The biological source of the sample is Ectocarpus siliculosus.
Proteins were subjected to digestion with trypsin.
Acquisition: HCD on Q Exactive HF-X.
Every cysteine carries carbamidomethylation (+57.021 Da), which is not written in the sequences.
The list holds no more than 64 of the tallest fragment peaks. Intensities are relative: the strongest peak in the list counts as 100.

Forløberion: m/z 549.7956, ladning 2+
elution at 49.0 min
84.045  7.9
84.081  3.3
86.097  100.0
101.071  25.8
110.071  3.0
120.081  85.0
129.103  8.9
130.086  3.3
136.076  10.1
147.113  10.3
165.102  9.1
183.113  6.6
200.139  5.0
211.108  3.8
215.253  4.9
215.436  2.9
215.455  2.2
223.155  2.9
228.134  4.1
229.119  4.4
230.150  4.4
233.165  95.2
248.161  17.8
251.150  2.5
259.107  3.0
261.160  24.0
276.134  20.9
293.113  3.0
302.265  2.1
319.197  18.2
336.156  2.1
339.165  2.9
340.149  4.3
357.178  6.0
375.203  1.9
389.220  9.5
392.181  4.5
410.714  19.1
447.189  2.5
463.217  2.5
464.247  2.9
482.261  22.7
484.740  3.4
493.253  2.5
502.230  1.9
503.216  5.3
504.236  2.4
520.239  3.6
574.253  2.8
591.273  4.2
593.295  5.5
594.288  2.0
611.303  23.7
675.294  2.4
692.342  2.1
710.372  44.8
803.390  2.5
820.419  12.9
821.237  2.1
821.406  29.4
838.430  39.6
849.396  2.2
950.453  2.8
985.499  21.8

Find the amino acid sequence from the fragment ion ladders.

Neutral mass 1097.577 Da (precursor m/z 549.7956, 2+).

Beginning at water plus a proton (19.018), read the y ions from the C-terminus:
y1 147.113: +128.095 = K
y2 248.161: +101.048 = T
y3 319.197: +71.036 = A
y4 482.261: +163.064 = Y
y5 611.303: +129.042 = E
y6 710.372: +99.069 = V
y7 838.430: +128.058 = Q
y8 985.499: +147.069 = F
Delta (MH+ - last y): 113.08 = L/I

b fragments, read from the N-terminus, starting with one proton (1.007):
b2 261.160: +260.153 = perhaps F + L/I (order unknown)
b3 389.220: +128.060 = Q

This spectrum was matched to IFQVEYATK, which has a computed mass of 1097.576 Da. Caveat: nothing in these steps tells L from I.

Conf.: almost certain
Assigned peaks: 84.05: imm E-H2O; 84.08: imm K-NH3; 86.10: imm L/I; 101.07: imm Q; 120.08: imm F; 129.10: y1-H2O; 130.09: y1-NH3; 136.08: imm Y; 147.11: y1; 200.14: int. QV-CO; 211.11: int. VE-H2O; 228.13: int. QV; 229.12: int. VE; 230.15: y2-H2O; 233.17: a2; 248.16: y2; 261.16: b2; 276.13: int. FQ; 293.11: int. EY; 319.20: y3; 336.16: int. YAT; 339.17: int. QVE-H2O; 357.18: int. QVE; 375.20: int. FQV; 389.22: b3; 392.18: int. VEY; 410.71: y7-H2O^2+; 463.22: int. VEYA; 464.25: y4-H2O; 482.26: y4; 484.74: y8-NH3^2+; 493.25: y8^2+; 520.24: int. QVEY; 593.30: y5-H2O; 611.30: y5; 710.37: y6; 820.42: y7-H2O; 821.41: y7-NH3; 838.43: y7; 985.50: y8